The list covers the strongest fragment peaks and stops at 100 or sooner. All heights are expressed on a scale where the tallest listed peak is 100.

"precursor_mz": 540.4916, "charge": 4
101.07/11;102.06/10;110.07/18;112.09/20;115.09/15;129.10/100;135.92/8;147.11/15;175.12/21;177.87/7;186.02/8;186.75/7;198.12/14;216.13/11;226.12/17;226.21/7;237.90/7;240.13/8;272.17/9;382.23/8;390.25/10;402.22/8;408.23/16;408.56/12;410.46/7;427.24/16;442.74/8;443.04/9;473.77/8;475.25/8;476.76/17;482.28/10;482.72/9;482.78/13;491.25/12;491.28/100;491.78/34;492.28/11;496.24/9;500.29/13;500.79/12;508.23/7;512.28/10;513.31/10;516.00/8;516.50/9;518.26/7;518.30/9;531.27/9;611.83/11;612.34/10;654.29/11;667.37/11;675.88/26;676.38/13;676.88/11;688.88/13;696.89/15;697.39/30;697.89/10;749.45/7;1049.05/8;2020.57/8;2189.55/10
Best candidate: none found

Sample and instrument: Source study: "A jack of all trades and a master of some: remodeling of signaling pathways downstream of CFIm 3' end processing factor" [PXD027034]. Sample species: Homo sapiens. Measurements were performed with Q Exactive HF as the instrument. Expect fragment mass errors of up to 0.5 m/z.